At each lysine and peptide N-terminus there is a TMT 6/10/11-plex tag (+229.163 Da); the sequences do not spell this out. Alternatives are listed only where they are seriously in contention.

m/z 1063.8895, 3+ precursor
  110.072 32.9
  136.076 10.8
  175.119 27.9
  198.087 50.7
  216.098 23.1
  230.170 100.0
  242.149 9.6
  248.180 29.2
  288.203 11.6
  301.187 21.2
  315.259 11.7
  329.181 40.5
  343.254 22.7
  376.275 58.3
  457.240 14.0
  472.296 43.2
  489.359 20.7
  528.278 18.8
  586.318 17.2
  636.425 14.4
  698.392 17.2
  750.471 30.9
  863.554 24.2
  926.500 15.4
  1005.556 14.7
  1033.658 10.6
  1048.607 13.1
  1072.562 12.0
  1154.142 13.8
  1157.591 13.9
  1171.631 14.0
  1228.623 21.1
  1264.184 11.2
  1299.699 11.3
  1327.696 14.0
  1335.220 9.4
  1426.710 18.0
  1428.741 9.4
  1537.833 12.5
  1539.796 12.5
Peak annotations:
H immonium: 110.072
internal TN-H2O: 198.087
internal TN: 216.098
intact tag: 230.170
a1+: 315.259
b1+: 343.254
y1+: 376.275
b2+: 472.296
y2+: 489.359
y3+: 636.425
b4+: 698.392
y4+: 750.471
y5+: 863.554
b6+: 926.500
y7+: 1033.658
b9+: 1157.591
b10+: 1228.623
a11+: 1299.699
b11+: 1327.696
b12+: 1428.741
y12+: 1537.833
Call: IEPELDGSSAVTSHDSSTNGLINFIK
Confidence: very high
Modified residues: only the fixed ones
Mass error: -4.4 ppm
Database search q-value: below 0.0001
Order not fixed by the main ion series: P3-E4, L5-D6, G7-S9, S13-H14, D15-N19, G20-L21

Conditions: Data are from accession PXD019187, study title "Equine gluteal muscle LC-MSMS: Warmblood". Organism(s): Equus caballus. Protease used: trypsin. The experiment used Q Exactive HF as its mass spectrometer.